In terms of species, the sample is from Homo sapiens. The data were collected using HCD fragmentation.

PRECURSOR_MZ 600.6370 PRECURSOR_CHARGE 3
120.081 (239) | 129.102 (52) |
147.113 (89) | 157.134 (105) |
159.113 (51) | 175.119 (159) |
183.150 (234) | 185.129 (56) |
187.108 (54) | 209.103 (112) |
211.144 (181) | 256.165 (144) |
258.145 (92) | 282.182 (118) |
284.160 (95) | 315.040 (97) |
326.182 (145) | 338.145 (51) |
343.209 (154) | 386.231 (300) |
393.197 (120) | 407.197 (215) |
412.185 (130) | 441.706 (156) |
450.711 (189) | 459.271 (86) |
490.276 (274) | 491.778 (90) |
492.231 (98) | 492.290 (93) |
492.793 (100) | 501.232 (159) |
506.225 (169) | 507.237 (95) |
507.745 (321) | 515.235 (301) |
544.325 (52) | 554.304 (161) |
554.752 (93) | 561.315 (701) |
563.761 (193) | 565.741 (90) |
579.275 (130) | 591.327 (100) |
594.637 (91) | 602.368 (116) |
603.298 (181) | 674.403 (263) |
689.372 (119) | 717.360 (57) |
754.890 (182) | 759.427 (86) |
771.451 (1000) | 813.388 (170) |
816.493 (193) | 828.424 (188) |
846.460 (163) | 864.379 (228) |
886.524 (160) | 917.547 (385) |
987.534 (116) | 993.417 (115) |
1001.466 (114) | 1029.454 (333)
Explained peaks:
m/z 120.081: Imm-F
m/z 157.134: internal LA-CO
m/z 175.119: y1
m/z 183.150: internal PL-CO
m/z 185.129: internal LA
m/z 211.144: internal PL
m/z 282.182: internal PLA
m/z 326.182: y3-NH3
m/z 343.209: y3
m/z 386.231: y7(2+)
m/z 407.197: b7(2+)
m/z 441.706: b8-H2O(2+)
m/z 450.711: b8(2+)
m/z 490.276: y4
m/z 506.225: b9-H2O(2+)
m/z 515.235: b9(2+)
m/z 554.752: b10-H2O(2+)
m/z 561.315: y5
m/z 563.761: b10(2+)
m/z 579.275: b5
m/z 594.637: p-H2O(3+)
m/z 674.403: y6
m/z 689.372: y12(2+)
m/z 754.890: y13(2+)
m/z 771.451: y7
m/z 813.388: b7
m/z 828.424: y14(2+)
m/z 987.534: y9
m/z 1001.466: a9
m/z 1029.454: b9
Proposed peptide: GSFMRPHSEPLAFPAR 0.99
Elemental formula: C81H122N24O21S
Share of listed intensity explained: 61%
Backbone bonds with an ion: 12 of 15
Residues whose order the peaks leave open: G1-S2, P6-H7, P14-A15